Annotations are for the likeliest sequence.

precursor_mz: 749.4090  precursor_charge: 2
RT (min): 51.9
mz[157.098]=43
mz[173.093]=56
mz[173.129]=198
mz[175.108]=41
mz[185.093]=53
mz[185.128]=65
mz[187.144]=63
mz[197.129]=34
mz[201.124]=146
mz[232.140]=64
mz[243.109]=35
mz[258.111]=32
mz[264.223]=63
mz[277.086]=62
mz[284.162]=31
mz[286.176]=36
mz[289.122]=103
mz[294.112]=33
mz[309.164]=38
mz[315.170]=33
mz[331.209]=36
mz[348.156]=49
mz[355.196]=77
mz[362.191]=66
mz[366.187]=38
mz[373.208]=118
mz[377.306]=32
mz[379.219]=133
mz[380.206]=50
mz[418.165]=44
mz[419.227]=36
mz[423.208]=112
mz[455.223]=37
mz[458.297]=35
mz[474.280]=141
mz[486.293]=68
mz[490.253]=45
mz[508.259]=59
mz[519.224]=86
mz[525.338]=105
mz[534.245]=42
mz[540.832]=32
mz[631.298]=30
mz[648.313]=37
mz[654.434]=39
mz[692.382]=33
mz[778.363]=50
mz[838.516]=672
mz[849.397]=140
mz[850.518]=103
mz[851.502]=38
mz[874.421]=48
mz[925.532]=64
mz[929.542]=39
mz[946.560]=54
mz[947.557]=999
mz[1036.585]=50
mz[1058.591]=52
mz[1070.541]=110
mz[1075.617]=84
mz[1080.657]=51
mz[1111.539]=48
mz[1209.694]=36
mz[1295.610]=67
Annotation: [(838.516, "y_8+"), (289.122, "b_2+"), (232.140, "y_2+"), (1080.657, "y_9+"), (418.165, "b_3+"), (654.434, "y_6+"), (1209.694, "y_10+"), (331.209, "y_3+"), (540.832, "y_9++")]
Proposed sequence: (ac)-VM(ox)EK(gg)PSPLLVGR [confident, 99%]
Chemical formula: C65H112N18O20S
Calculated mass: 1496.8021 Da
Error: +0.9 ppm
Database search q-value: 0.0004
Observed mass: 1496.803 Da
Stretches of unproven order: V1-M2, P5-S6, P7-L9, G11-R12

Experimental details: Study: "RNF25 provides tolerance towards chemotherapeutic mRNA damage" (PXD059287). The sample under study is from Homo sapiens. Enzymatic digestion was performed using trypsin. Instrument used: Q Exactive Plus. Fragmentation used: HCD.